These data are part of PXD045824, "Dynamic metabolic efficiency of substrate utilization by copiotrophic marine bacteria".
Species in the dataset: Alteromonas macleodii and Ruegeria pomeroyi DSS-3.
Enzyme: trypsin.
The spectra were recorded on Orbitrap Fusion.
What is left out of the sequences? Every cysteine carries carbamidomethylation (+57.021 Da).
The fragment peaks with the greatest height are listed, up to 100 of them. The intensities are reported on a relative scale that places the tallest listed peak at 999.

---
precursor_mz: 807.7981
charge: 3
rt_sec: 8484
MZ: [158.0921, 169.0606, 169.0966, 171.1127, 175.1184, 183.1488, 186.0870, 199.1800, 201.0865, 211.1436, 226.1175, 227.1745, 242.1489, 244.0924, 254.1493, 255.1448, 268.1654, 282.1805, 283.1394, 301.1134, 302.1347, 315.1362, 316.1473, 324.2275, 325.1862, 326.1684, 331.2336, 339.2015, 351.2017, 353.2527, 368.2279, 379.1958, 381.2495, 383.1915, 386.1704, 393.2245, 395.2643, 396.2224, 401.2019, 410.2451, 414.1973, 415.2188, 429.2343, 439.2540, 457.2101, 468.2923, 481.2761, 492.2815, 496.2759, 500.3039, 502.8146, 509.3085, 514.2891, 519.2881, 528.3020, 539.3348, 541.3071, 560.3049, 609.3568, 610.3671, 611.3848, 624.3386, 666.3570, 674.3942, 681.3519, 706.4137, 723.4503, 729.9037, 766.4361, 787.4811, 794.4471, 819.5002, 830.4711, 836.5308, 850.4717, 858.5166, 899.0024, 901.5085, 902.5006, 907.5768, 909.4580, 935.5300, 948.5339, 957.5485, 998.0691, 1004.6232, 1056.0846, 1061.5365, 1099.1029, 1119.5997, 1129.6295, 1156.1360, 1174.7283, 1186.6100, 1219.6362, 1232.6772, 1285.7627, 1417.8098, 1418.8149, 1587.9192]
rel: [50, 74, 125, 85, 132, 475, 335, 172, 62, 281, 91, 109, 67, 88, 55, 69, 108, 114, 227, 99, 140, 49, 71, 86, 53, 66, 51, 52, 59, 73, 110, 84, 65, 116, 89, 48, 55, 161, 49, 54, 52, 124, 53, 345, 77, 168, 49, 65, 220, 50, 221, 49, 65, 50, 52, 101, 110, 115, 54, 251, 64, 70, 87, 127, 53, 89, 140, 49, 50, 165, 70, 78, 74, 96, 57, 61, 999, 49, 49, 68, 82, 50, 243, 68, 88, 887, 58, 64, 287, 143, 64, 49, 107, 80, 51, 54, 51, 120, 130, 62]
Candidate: ANPILDPLGIDQGLPALIAAHLAK (99%)
Calculated mass: 2420.3791 Da | Precursor mass error: -2.7 ppm | Matched intensity: 49% | Backbone bonds with an ion: 17 of 23 | Source protein: Cobalamin biosynthesis protein CbiX (SPO2745, Q5LPV4) | Position in protein: 110-133 | Observed mass: 2420.372 Da | Residues whose order the peaks leave open: A1-N2, P7-L8, G9-I10, G13-L14, L22-K24
Assignments: y10 1004.6232; PILD internal 439.2540; b2 186.0870; y6 610.3671; y19-NH3²⁺ 948.5339; b3 283.1394; y10²⁺ 502.8146; PLGID internal 496.2759; y4 468.2923; b4 396.2224; b11 1119.5997; y7 723.4503; y14+i 1418.8149; y14 1417.8098; DPLG internal 383.1915; LPA internal 282.1805; a4 368.2279; PLG internal 268.1654; y12 1174.7283; y5 539.3348; DQG internal 301.1134; y8 836.5308; PIL internal 324.2275; b4-NH3 379.1958; y8-NH3 819.5002; b2-NH3 169.0606; b6 624.3386; a3 255.1448; y9 907.5768; LDP internal 326.1684; PLGI internal 381.2495; b5-NH3 492.2815; b23-NH3²⁺ 1129.6295; y16 1587.9192; LPAL internal 395.2643; NPI internal 325.1862; GIDQ internal 414.1973; GLPA internal 339.2015; y13-NH3 1285.7627; y3 331.2336; a2 158.0921; b5 509.3085; IAAH internal 393.2245